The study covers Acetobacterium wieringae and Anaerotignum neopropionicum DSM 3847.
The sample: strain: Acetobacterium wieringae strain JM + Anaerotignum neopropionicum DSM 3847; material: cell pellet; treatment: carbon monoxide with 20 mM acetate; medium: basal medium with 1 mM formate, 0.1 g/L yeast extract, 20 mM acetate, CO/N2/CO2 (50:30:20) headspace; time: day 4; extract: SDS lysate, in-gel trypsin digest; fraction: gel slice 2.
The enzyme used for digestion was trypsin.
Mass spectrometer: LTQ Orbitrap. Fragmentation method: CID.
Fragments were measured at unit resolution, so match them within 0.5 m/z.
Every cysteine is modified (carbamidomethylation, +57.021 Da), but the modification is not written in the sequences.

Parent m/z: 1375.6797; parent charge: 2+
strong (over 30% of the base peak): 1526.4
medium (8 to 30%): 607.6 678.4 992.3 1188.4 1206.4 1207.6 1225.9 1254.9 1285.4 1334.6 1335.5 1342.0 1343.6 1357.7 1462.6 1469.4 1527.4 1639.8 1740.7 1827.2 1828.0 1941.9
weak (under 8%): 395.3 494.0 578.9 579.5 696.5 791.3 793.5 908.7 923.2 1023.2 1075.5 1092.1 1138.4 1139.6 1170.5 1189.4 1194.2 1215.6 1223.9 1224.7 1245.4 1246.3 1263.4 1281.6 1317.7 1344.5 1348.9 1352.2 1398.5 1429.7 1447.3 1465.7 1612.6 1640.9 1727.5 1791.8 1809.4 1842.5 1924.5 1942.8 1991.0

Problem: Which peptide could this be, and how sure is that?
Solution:
* ELGPEAVINSTIGALM[+15.9949]DDDGELVTFK, probability 99%

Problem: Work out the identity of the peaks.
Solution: [(395.3, "y3"), (607.6, "y5"), (678.4, "b7-H2O"), (696.5, "b7"), (791.3, "b8-H2O"), (793.5, "y7"), (992.3, "b10-H2O"), (1138.4, "y10"), (1206.4, "b12-H2O"), (1224.7, "b12"), (1225.9, "y23 2+"), (1254.9, "y24 2+"), (1281.6, "b13"), (1285.4, "y11"), (1334.6, "b14-H2O"), (1335.5, "b14-H2O isotope"), (1398.5, "y12"), (1465.7, "b15"), (1469.4, "y13"), (1526.4, "y14"), (1527.4, "y14 isotope"), (1612.6, "b16"), (1639.8, "y15"), (1640.9, "y15 isotope"), (1740.7, "y16"), (1941.9, "y18"), (1942.8, "y18 isotope")]

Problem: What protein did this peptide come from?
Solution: Aminotransferase class I/II-fold pyridoxal phosphate-dependent enzyme (LNN31_13345, A0ABY6HB71, Acetobacterium wieringae), residues 33 to 58 (other genes whose proteins hold it: 2).